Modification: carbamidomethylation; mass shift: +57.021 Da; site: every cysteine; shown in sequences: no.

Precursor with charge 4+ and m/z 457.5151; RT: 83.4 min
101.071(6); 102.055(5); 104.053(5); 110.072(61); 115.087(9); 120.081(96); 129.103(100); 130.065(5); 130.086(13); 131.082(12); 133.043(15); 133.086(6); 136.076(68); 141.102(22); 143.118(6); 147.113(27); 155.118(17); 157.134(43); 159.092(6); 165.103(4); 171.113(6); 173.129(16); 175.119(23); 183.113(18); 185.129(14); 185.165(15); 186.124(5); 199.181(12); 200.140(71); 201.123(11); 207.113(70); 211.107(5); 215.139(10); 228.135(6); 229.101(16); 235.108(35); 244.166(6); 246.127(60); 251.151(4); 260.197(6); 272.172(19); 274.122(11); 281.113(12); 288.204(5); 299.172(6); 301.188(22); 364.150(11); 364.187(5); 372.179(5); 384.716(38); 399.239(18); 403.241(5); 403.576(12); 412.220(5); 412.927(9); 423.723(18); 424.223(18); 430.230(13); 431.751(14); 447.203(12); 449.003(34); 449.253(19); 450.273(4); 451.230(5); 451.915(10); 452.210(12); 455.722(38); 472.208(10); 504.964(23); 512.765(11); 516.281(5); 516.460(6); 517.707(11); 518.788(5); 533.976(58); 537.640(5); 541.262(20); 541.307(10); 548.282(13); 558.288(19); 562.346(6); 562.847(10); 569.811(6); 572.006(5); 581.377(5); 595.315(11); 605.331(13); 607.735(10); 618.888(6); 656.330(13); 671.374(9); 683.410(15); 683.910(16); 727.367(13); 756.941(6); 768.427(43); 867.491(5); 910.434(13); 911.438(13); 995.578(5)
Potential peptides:
#1 NLSFEIKKVPLQEGPK	almost certain, 99%
Mods: none; Chemical formula: C84H139N21O24; Precursor error: +0.6 ppm; Cleavages seen: 13 of 15; Protein: Tyrosine-protein phosphatase non-receptor type 12 (PTPN12, Q05209); Position in protein: 433-448
Fragment ions: 101.071 [Q immonium], 102.055 [E immonium], 120.081 [F immonium], 129.103 [y1-H2O], 130.086 [y1-NH3], 147.113 [y1], 200.140 [a2], 211.107 [b2-NH3], 228.135 [b2], 244.166 [y2], 301.188 [y3], 364.150 [SFE internal], 384.716 [y7++], 412.220 [y4-H2O], 412.927 [y11+++], 430.230 [y4], 504.964 [y13+++], 533.976 [y14+++], 541.262 [y5-NH3], 558.288 [y5], 562.346 [y10++], 618.888 [y11++], 671.374 [y6], 683.410 [y12++], 683.910 [y12++ M+1], 756.941 [y13++], 768.427 [y7], 867.491 [y8]

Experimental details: Source organism: Homo sapiens. Sample conditions: strain: K562; material: cytoplasmic fraction; extract: total protein; method: nanoLC-MS/MS Q Exactive Plus, data-dependent. Digestion protease: trypsin. Fragmented using HCD.